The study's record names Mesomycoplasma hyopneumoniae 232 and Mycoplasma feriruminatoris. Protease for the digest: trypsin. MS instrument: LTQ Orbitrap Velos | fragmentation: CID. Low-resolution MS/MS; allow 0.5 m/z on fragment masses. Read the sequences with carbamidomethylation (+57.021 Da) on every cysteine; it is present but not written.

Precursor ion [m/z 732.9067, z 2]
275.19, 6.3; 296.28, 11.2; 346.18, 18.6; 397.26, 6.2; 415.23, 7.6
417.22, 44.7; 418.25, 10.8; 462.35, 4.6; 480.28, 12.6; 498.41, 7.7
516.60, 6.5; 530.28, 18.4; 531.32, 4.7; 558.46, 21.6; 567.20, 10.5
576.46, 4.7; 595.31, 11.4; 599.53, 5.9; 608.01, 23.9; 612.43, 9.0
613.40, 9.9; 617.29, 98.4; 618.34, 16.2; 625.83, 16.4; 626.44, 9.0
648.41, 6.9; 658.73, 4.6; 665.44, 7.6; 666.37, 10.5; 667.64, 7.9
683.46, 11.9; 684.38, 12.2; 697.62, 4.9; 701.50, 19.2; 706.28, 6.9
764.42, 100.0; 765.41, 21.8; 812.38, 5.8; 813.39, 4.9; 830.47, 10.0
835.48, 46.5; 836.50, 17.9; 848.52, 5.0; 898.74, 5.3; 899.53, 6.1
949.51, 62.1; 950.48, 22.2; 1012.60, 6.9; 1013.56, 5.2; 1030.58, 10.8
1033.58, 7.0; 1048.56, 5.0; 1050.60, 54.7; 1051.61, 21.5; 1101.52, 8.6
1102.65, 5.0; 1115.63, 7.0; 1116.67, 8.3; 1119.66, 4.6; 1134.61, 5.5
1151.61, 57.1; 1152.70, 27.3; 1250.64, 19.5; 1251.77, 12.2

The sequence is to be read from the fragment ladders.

The neutral mass is 1463.799 Da for the 2+ precursor at m/z 732.9067.

The y-ion series, read from the C-terminus, with a start of 19.018 (water plus a proton):
y2 275.19: +256.17 = a gap consistent with K/Q + K/Q
y3 346.18: +70.99 = A
y4 417.22: +71.04 = A
y5 530.28: +113.06 = L/I
y6 617.29: +87.01 = S
y7 764.42: +147.13 = F
y8 835.48: +71.06 = A
y9 949.51: +114.03 = N
y10 1050.60: +101.09 = T
y11 1151.61: +101.01 = T
y12 1250.64: +99.03 = V
Subtracting the last y ion from MH+: 214.17 = a mass that would fit D + V, or L/I + T

The b-ion series, read from the N-terminus, with a start of 1.007 (one proton):
b 415.23: +414.22 = a gap (residues unknown)
b 701.50: +286.27 = a gap (residues unknown)
b 848.52: +147.02 = F
b 1048.56: +200.04 = a mass that would fit A + E, or L/I + S, or T + V
b 1119.66: +71.10 = A
From the last b ion to the whole peptide (MH+ - H2O): 327.14 = a gap (residues unknown)

Partial sequence: [gap 214.17]VTTNAFSLAA[gap 256.17]. Leu and Ile weigh the same, so both are written L.

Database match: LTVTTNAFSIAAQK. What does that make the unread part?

LT weighs 214.132, for the gap of 214.17.
QK weighs 256.154, for the gap of 256.17.
The peptide's calculated mass is 1463.798 Da.

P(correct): 99%
Matched peaks: 275.19 is y2, 296.28 is b3-H2O, 346.18 is y3, 397.26 is b4-H2O, 415.23 is b4, 417.22 is y4, 498.41 is b5-H2O, 530.28 is y5, 531.32 is y5 M+1, 576.46 is y11++, 612.43 is b6-H2O, 613.40 is b6-NH3, 617.29 is y6, 618.34 is y6 M+1, 625.83 is y12++, 683.46 is b7-H2O, 684.38 is b7-NH3, 701.50 is b7, 764.42 is y7, 765.41 is y7 M+1, 830.47 is b8-H2O, 835.48 is y8, 836.50 is y8 M+1, 848.52 is b8, 949.51 is y9, 950.48 is y9 M+1, 1030.58 is b10-H2O, 1033.58 is y10-NH3, 1048.56 is b10, 1050.60 is y10, 1051.61 is y10 M+1, 1101.52 is b11-H2O, 1119.66 is b11, 1134.61 is y11-NH3, 1151.61 is y11, 1152.70 is y11 M+1, 1250.64 is y12, 1251.77 is y12 M+1